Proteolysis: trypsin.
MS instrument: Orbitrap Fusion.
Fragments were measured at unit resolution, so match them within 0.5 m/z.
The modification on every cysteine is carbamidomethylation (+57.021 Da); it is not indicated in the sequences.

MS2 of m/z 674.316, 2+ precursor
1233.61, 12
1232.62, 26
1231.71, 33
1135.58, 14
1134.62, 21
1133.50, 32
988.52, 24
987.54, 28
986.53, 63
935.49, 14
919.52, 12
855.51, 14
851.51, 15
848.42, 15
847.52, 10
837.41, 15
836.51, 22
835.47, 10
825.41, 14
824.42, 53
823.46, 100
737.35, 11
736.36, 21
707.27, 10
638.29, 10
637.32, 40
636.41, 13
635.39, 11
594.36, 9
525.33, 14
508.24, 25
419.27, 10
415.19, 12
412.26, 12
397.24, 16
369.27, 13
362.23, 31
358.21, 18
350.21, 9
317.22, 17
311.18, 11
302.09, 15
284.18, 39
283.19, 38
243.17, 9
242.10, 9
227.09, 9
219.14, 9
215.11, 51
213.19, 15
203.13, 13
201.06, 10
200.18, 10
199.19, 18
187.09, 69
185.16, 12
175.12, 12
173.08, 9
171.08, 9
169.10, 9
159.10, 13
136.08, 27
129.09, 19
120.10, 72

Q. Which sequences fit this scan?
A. {"DVFYSVEFGER": "very high, 99%"}

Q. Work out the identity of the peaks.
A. 175.12 (y1); 508.24 (y4); 637.32 (y5); 736.36 (y6); 823.46 (y7); 412.26 (y7^2+); 986.53 (y8); 1133.50 (y9); 1232.62 (y10); 215.11 (b2); 362.23 (b3); 525.33 (b4); 594.36 (b5-H2O); 187.09 (a2); 120.10 (F immonium); 136.08 (Y immonium); 638.29 (y5 iso1); 737.35 (y6 iso1); 824.42 (y7 iso1); 1134.62 (y9 iso1); 1233.61 (y10 iso1)